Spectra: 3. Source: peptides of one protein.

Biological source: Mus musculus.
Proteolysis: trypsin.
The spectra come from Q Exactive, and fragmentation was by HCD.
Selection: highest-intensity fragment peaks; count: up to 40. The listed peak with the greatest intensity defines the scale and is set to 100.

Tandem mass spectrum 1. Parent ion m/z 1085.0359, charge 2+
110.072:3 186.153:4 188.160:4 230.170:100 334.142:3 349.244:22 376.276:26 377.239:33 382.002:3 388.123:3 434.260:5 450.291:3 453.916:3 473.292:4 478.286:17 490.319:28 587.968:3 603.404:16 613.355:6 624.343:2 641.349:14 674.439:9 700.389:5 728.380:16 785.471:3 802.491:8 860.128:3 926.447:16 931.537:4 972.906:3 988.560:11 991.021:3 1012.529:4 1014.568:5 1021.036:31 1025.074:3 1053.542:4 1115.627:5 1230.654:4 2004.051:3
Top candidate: (+229.16)-FTYSM(+15.99)DTM(+15.99)EQALNK(+229.16) (confidence 99%)
Marked peaks: {"y1": 376.276, "y2": 490.319, "y3": 603.404, "y4": 674.439, "y5": 802.491, "y6": 931.537, "b1": 377.239, "b2": 478.286, "b3": 641.349, "b4": 728.380, "y2-NH3": 473.292, "y5-NH3": 785.471, "y8-CH4SO": 1115.627, "y9-CH4SO": 1230.654, "b6-CH4SO": 926.447, "a1": 349.244, "a2": 450.291, "a3": 613.355, "a4": 700.389, "cleaved tag": 230.170}

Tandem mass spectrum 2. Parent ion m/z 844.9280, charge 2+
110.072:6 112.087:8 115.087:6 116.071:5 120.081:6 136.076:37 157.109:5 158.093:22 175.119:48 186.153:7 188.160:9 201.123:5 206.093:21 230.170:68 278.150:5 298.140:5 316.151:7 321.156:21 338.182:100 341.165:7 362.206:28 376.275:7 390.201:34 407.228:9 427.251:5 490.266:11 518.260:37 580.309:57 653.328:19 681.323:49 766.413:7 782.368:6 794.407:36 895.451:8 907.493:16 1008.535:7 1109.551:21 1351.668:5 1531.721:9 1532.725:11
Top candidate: (+229.16)-C(+57.02)QYILSDLEYR (confidence 99%)
Marked peaks: {"y1": 175.119, "y2": 338.182, "y4": 580.309, "y6": 782.368, "y7": 895.451, "y8": 1008.535, "b1": 390.201, "b2": 518.260, "b3": 681.323, "b4": 794.407, "b5": 907.493, "b7": 1109.551, "b9": 1351.668, "y1-H2O": 157.109, "y1-NH3": 158.093, "y2-NH3": 321.156, "a1": 362.206, "a2": 490.266, "a3": 653.328, "a4": 766.413, "internal LS": 201.123, "internal LSD-H2O": 298.140, "internal LSD": 316.151, "immonium R-NH3": 112.087, "immonium Y": 136.076, "cleaved tag": 230.170}

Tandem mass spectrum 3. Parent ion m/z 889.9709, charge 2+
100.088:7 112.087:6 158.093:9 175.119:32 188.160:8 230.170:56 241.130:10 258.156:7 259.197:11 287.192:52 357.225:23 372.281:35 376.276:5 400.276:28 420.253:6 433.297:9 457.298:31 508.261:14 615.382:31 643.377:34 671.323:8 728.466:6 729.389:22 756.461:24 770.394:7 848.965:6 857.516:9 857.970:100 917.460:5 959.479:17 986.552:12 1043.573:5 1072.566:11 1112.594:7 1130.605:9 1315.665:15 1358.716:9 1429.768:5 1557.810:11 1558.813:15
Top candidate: (+229.16)-GIGWLTEGSVEVM(+15.99)R (confidence 99%)
Marked peaks: {"y1": 175.119, "b1": 287.192, "b2": 400.276, "b3": 457.298, "b4": 643.377, "b5": 756.461, "b6": 857.516, "b7": 986.552, "b8": 1043.573, "b9": 1130.605, "b11": 1358.716, "y1-NH3": 158.093, "y2-CH4SO": 258.156, "y3-CH4SO": 357.225, "y7-CH4SO": 729.389, "y9-CH4SO": 959.479, "y10-CH4SO": 1072.566, "y12-CH4SO": 1315.665, "b9-H2O": 1112.594, "a1": 259.197, "a2": 372.281, "a4": 615.382, "a5": 728.466, "p-CH4SO^2": 857.970, "immonium R-NH3": 112.087, "cleaved tag": 230.170}

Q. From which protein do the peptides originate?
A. Nebulin (Neb, A0A571BF58).